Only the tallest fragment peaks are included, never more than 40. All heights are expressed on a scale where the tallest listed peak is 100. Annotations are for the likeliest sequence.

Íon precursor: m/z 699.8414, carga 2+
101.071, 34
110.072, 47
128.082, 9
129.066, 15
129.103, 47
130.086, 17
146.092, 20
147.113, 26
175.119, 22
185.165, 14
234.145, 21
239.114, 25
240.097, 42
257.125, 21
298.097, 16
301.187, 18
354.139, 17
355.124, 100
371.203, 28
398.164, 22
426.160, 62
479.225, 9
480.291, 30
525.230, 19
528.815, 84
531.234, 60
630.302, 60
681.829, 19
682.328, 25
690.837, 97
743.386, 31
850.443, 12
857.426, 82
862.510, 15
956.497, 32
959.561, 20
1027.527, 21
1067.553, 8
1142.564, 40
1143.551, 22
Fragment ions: b3-NH3 = 355.124; parent-H2O++ = 690.837; y7 = 857.426; b4-NH3 = 426.160; y5 = 630.302; y4 = 531.234; y1-H2O = 129.103; H immonium = 110.072; b2-NH3 = 240.097; y10 = 1142.564; a1 = 101.071; y8 = 956.497; y6 = 743.386; y3 = 371.203; y1 = 147.113; b2-H2O = 239.114; y9 = 1027.527; y2 = 234.145; b2 = 257.125; b5-NH3 = 525.230; b3-H2O = 354.139; y1-NH3 = 130.086; internal C(+57.02)H = 298.097; b8-H2O = 850.443
Proposed peptide: QQDAVNIVC(+57.02)HSK
Certainty: near certain, 99%
Other contenders: n/a
Bonds covered: 10 of 11
Protein: 26S proteasome non-ATPase regulatory subunit 4 (PSMD4, P55036)
Location: 29-40
Taxon: Homo sapiens
Order taken from the database: none

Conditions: The sample derives from Homo sapiens. The sample: run type: fraction series; strain: Hep3B; material: cells; health: hepatocellular carcinoma; method: Q Exactive, data-dependent LC-MS/MS; fraction: fraction 23. The data were collected using HCD fragmentation.